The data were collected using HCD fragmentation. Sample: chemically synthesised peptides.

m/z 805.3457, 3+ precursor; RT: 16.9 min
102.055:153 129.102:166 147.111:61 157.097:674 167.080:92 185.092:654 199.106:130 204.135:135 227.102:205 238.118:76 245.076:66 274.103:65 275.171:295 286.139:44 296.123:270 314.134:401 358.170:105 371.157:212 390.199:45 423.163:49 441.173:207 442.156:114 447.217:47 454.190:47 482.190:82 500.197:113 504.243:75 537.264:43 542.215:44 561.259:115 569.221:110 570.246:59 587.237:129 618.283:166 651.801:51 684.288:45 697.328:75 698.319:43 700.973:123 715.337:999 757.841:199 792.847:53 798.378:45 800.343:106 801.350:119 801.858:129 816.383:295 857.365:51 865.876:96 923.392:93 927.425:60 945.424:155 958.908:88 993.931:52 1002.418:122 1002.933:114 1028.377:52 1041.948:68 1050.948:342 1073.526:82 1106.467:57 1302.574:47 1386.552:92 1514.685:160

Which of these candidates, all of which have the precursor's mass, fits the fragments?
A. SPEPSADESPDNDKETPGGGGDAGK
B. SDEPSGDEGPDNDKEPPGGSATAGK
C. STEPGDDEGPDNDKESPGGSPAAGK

Answer: A
b and y ions that find a matching peak: 27 for A, 5 for B and 5 for C.

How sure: 0.99
Ion assignments: 102.055 is Imm-E | 129.102 is y1-H2O | 147.111 is y1 | 157.097 is a2 | 167.080 is b2-H2O | 185.092 is b2 | 199.106 is int TP | 204.135 is y2 | 227.102 is int PE | 245.076 is int DE | 274.103 is int SAD | 275.171 is y3 | 286.139 is a3 | 296.123 is b3-H2O | 314.134 is b3 | 358.170 is y9++ | 371.157 is int PSAD | 390.199 is y4 | 441.173 is int PGGGGD | 442.156 is int PDND | 447.217 is y5 | 500.197 is int PSADE | 504.243 is y6 | 537.264 is y12++ | 561.259 is y7 | 618.283 is y8 | 651.801 is y14++ | 684.288 is b7 | 697.328 is y9-H2O | 698.319 is y9-NH3 | 700.973 is y22+++ | 715.337 is y9 | 757.841 is y16++ | 792.847 is y17-NH3++ | 798.378 is y10-H2O | 801.350 is y17++ | 801.858 is y17++ iso1 | 816.383 is y10 | 857.365 is y18-NH3++ | 865.876 is y18++ | 923.392 is y19++ | 927.425 is y11-H2O | 945.424 is y11 | 958.908 is y20++ | 993.931 is y21-NH3++ | 1002.418 is y21++ | 1041.948 is y22-H2O++ | 1050.948 is y22++ | 1073.526 is y12 | 1106.467 is y23-H2O++ | 1302.574 is y14 | 1514.685 is y16